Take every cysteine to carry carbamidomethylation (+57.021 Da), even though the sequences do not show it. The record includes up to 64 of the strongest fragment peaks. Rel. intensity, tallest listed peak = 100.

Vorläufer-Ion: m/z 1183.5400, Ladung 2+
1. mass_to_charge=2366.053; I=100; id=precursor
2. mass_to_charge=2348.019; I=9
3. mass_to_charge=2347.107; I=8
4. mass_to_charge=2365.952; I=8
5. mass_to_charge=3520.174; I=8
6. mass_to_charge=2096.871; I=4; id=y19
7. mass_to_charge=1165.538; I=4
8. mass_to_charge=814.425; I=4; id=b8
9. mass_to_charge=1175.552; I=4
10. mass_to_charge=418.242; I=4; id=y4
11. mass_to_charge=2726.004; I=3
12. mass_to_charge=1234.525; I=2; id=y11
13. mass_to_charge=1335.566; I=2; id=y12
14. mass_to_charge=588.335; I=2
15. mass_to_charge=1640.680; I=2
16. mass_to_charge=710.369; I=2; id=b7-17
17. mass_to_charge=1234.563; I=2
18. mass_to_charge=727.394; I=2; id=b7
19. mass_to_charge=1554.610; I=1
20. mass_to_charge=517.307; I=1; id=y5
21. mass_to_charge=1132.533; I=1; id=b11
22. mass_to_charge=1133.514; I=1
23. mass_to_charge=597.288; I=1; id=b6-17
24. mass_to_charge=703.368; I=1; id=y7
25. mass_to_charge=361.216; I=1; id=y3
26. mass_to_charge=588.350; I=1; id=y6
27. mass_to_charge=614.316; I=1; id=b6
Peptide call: GIVTENLSGCTPCNCDAVGSVR (90%)
Formula: C93H156N30O36S3; Calculated monoisotopic mass: 2365.0461 Da; Mass error: +8.2 ppm; Bond coverage: 11 of 21; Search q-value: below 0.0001; Observed mass: 2365.065 Da

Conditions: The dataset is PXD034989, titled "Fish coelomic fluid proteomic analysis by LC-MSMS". Proteins were proteolysed with trypsin. Instrument used: timsTOF Pro.